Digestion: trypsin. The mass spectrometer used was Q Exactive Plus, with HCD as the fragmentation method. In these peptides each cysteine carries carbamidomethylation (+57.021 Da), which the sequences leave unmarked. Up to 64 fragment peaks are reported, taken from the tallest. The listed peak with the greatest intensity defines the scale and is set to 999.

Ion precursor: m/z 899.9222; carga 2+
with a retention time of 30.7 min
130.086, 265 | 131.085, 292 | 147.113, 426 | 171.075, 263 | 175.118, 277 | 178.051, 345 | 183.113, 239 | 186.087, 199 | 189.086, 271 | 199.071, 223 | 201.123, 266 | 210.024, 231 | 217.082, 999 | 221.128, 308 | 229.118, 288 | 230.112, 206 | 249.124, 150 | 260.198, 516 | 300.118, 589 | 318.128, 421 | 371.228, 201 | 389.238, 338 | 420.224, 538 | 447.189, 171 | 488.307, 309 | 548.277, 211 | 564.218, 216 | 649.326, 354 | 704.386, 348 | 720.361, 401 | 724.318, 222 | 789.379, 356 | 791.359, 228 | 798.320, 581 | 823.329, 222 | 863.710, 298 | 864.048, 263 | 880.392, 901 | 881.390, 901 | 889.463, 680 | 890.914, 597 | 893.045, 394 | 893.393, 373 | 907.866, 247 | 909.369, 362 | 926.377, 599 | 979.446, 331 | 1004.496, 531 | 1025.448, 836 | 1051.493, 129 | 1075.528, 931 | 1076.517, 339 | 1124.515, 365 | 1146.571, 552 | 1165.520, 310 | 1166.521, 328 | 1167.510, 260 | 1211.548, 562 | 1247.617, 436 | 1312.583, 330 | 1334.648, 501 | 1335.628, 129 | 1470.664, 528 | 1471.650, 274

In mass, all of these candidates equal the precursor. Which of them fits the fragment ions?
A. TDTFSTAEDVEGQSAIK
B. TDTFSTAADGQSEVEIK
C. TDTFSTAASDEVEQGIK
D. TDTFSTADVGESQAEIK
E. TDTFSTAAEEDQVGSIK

The peptide is TDTFSTAADGQSEVEIK (B).

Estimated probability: 99%
Marked peaks: y(1)-NH3 (130.086), y(1) (147.113), a(2) (189.086), b(2)-H2O (199.071), b(2) (217.082), y(2) (260.198), b(3)-H2O (300.118), b(3) (318.128), y(3)-H2O (371.228), y(3) (389.238), b(4)-H2O (447.189), y(4) (488.307), y(6) (704.386), b(7) (724.318), y(8) (889.463), precursor-H2O(2+) (890.914), y(9) (1004.496), y(10) (1075.528), y(11) (1146.571), y(12) (1247.617), y(13) (1334.648)